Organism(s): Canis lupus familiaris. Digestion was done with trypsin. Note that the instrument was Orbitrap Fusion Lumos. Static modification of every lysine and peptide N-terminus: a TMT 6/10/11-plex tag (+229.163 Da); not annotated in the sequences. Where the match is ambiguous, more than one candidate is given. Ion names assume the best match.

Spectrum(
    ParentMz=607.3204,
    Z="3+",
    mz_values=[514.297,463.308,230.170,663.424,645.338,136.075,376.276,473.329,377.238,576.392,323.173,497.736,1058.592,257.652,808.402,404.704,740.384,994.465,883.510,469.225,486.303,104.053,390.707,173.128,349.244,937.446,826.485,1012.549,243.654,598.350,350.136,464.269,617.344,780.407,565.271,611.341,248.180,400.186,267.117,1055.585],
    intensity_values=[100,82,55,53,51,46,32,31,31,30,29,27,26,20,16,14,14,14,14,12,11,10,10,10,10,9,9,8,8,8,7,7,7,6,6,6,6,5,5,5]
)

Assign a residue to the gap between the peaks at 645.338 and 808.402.
The peaks are 163.064 apart, matching tyrosine (Y) with residue mass 163.063.

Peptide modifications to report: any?
No, none to report.

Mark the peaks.
376.276 = y1, 463.308 = y2, 576.392 = y3, 663.424 = y4, 826.485 = y5, 883.510 = y6, 1012.549 = y7, 377.238 = b1, 514.297 = b2, 257.652 = b2(2+), 645.338 = b3, 323.173 = b3(2+), 808.402 = b4, 404.704 = b4(2+), 937.446 = b5, 469.225 = b5(2+), 994.465 = b6, 497.736 = b6(2+), 349.244 = a1, 486.303 = a2, 617.344 = a3, 780.407 = a4, 350.136 = YEG internal, 104.053 = imm M, 136.075 = imm Y, 230.170 = cleaved tag

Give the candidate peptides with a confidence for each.
  FHMYEGYSLSK	99%

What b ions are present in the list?
b1, b2, b3, b4, b5 and b6.

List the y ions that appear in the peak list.
y1, y2, y3, y4, y5, y6 and y7.